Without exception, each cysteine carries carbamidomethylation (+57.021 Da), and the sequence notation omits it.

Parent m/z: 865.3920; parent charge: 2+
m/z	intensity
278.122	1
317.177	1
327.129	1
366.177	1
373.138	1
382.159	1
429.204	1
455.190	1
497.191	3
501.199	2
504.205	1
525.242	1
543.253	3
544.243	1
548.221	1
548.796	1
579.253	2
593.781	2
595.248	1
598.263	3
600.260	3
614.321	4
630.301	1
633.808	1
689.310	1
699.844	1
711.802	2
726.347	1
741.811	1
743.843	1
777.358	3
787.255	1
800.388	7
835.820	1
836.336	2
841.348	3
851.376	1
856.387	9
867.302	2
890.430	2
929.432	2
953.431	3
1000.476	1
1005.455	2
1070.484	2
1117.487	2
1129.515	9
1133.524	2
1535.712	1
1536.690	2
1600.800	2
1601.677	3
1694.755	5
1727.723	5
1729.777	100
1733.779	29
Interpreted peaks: {"y5": 543.253, "y7": 777.358, "y8": 890.430, "y9": 1005.455, "y10": 1133.524, "y14": 1535.712, "b9": 953.431, "y5-H2O": 525.242, "b3-H2O": 278.122, "b6-H2O": 579.253, "b13-NH3 2+": 711.802, "precursor-H2O 2+": 856.387, "precursor": 1729.777}
Ranked matches:
- GHTDSVQDISFDHSGK (fairly confident)
Mods: none | Monoisotopic mass: 1728.7703 Da | Share of listed intensity explained: 53% | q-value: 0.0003 | Source protein: Platelet-activating factor acetylhydrolase IB subunit beta (Pafah1b1, P63005) | Taxon: Mus musculus | Order not shown by the fragments: G1-H2, T3-V6, S10-F11, D12-K16

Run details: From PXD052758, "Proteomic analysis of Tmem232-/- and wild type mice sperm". organism=Mus musculus. Sample details: material: sperm from caudal epididymis; time: 8 weeks old; multiplexed genotypes: Tmem232 knockout and wild type. Proteolytic enzyme: trypsin. Instrument used: timsTOF Pro. Fragment m/z values are singly charged equivalents where a charge could be assigned, and as recorded otherwise.